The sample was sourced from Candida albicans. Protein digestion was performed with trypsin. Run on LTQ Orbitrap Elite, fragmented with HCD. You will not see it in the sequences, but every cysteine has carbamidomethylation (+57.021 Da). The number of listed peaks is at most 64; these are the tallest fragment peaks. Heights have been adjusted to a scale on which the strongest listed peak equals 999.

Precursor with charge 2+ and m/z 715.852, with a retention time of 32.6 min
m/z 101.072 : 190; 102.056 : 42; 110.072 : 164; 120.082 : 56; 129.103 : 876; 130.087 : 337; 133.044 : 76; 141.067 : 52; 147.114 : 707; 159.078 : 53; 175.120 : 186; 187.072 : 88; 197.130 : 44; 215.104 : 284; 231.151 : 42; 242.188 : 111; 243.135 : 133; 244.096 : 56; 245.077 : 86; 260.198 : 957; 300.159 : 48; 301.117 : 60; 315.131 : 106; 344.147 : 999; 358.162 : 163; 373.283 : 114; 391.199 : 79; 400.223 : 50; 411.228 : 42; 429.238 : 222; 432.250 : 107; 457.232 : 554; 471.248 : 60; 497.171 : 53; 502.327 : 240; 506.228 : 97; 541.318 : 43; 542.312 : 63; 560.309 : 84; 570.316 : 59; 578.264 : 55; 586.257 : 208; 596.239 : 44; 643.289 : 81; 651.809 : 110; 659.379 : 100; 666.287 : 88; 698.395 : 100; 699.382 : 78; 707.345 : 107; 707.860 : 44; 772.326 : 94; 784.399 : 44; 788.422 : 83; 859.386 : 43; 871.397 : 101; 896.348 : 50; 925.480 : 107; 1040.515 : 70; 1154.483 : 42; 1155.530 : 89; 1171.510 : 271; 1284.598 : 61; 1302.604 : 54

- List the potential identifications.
  KFDDHEVQGDIK
How sure: 99%
Could also be: none close

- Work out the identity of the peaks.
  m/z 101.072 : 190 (immonium Q); 102.056 : 42 (immonium E); 110.072 : 164 (immonium H); 120.082 : 56 (immonium F); 129.103 : 876 (y1-H2O); 130.087 : 337 (y1-NH3); 133.044 : 76 (?); 141.067 : 52 (?); 147.114 : 707 (y1); 159.078 : 53 (?); 175.120 : 186 (?); 187.072 : 88 (?); 197.130 : 44 (?); 215.104 : 284 (?); 231.151 : 42 (?); 242.188 : 111 (y2-H2O); 243.135 : 133 (?); 244.096 : 56 (?); 245.077 : 86 (?); 260.198 : 957 (y2); 300.159 : 48 (?); 301.117 : 60 (internal QGD); 315.131 : 106 (?); 344.147 : 999 (?); 358.162 : 163 (?); 373.283 : 114 (?); 391.199 : 79 (b3); 400.223 : 50 (?); 411.228 : 42 (?); 429.238 : 222 (?); 432.250 : 107 (y4); 457.232 : 554 (?); 471.248 : 60 (?); 497.171 : 53 (?); 502.327 : 240 (?); 506.228 : 97 (b4); 541.318 : 43 (?); 542.312 : 63 (?); 560.309 : 84 (y5); 570.316 : 59 (?); 578.264 : 55 (y10^2+); 586.257 : 208 (b10^2+); 596.239 : 44 (?); 643.289 : 81 (b5); 651.809 : 110 (y11^2+); 659.379 : 100 (y6); 666.287 : 88 (?); 698.395 : 100 (?); 699.382 : 78 (?); 707.345 : 107 (p-NH3^2+); 707.860 : 44 (?); 772.326 : 94 (b6); 784.399 : 44 (?); 788.422 : 83 (y7); 859.386 : 43 (?); 871.397 : 101 (b7); 896.348 : 50 (?); 925.480 : 107 (y8); 1040.515 : 70 (y9); 1154.483 : 42 (b10-NH3); 1155.530 : 89 (y10); 1171.510 : 271 (b10); 1284.598 : 61 (b11); 1302.604 : 54 (y11)

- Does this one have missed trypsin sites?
  1, C-terminal to K1.

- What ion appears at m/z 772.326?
  That peak, m/z 772.326, is b6: the first 6 residues (KFDDHE), charge 1+.

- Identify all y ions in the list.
  y1, y2, y4, y5, y6, y7, y8, y9, y10 and y11.

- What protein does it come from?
  Heat shock protein SSA2 (SSA2, P46587), residues 75 to 86.